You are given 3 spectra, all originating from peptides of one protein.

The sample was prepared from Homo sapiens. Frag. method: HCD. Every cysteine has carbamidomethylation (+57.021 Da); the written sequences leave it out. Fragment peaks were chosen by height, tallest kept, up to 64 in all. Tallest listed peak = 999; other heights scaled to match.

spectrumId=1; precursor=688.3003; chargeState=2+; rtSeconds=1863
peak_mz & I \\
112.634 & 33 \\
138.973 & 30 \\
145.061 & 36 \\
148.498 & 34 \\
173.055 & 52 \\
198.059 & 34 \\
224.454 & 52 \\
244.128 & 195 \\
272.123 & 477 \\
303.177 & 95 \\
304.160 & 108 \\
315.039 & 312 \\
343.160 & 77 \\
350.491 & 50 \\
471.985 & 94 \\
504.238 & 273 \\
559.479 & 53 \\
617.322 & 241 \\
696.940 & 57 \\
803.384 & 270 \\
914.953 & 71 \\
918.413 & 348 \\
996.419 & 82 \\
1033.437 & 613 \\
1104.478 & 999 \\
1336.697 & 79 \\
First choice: N(deam)GVADDDALAEER
Match probability: 0.99
Interpreted peaks: 145.061 [a2+] | 173.055 [b2+] | 244.128 [a3+] | 272.123 [b3+] | 304.160 [y2+] | 343.160 [b4+] | 504.238 [y4+] | 617.322 [y5+] | 803.384 [y7+] | 918.413 [y8+] | 1033.437 [y9+] | 1104.478 [y10+]

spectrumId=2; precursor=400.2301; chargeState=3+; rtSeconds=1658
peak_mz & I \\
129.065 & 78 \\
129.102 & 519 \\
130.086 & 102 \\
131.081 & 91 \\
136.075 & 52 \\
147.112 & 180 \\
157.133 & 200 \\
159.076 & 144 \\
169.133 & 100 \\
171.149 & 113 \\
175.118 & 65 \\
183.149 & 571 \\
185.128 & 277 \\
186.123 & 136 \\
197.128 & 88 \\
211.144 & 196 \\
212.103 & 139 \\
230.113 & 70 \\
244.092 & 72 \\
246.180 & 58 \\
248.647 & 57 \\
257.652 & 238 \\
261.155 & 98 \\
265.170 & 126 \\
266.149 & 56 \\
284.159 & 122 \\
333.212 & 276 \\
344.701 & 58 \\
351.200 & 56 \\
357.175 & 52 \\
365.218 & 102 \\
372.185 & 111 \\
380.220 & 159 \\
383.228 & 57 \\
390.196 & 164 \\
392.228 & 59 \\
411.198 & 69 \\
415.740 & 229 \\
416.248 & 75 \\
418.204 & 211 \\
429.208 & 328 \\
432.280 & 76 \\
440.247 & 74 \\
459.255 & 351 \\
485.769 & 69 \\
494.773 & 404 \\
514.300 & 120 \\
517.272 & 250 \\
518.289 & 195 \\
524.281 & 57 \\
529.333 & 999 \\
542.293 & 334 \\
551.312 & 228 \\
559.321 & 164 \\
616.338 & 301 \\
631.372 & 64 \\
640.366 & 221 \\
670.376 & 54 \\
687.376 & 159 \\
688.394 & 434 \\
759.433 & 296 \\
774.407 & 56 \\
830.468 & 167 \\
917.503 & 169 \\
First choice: PLASAAGLKEGGK
Match probability: 0.99
Interpreted peaks: 129.065 [internal AG] | 129.102 [y1-H2O+] | 130.086 [y1-NH3+] | 131.081 [y3++] | 147.112 [y1+] | 157.133 [internal LA-CO] | 159.076 [internal AS] | 183.149 [a2+] | 185.128 [internal LA] | 186.123 [y2-H2O+] | 211.144 [b2+] | 212.103 [internal ASA-H2O] | 230.113 [internal ASA] | 244.092 [internal EGG] | 261.155 [y3+] | 344.701 [y7++] | 351.200 [b4-H2O+] | 372.185 [y4-H2O+] | 380.220 [y8++] | 390.196 [y4+] | 415.740 [y9++] | 440.247 [b5+] | 459.255 [y10++] | 485.769 [y11-H2O++] | 494.773 [y11++] | 518.289 [y5+] | 551.312 [y12++] | 631.372 [y6+] | 670.376 [y7-H2O+] | 688.394 [y7+] | 759.433 [y8+] | 830.468 [y9+] | 917.503 [y10+]

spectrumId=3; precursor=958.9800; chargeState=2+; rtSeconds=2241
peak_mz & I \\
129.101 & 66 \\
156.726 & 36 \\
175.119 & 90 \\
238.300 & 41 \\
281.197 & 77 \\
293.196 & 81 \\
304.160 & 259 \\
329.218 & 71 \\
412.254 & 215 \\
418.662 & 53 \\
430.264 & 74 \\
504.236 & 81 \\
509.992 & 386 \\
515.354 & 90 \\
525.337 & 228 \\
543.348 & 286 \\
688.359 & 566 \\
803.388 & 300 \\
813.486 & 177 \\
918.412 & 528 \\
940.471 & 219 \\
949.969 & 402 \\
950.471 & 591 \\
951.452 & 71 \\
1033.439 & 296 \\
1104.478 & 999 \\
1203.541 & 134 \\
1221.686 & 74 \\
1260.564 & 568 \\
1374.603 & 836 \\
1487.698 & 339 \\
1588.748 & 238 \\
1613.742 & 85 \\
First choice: KSLTINGVADDDALAEER
Match probability: 0.99
Interpreted peaks: 175.119 [y1+] | 304.160 [y2+] | 329.218 [b3+] | 412.254 [b4-H2O+] | 430.264 [b4+] | 504.236 [y4+] | 515.354 [a5+] | 525.337 [b5-H2O+] | 543.348 [b5+] | 688.359 [y6+] | 803.388 [y7+] | 813.486 [b8+] | 918.412 [y8+] | 949.969 [precursor-H2O++] | 950.471 [precursor-NH3++] | 1033.439 [y9+] | 1104.478 [y10+] | 1203.541 [y11+] | 1260.564 [y12+] | 1374.603 [y13+] | 1487.698 [y14+] | 1588.748 [y15+]

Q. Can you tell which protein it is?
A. DnaJ homolog subfamily B member 6 (DNAJB6, O75190).

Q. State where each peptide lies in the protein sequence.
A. KSLTINGVADDDALAEER (225-242), NGVADDDALAEER (230-242), PLASAAGLKEGGK (294-306).

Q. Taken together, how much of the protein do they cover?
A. The sequence coverage is 31 of 326 residues, equal to 10%.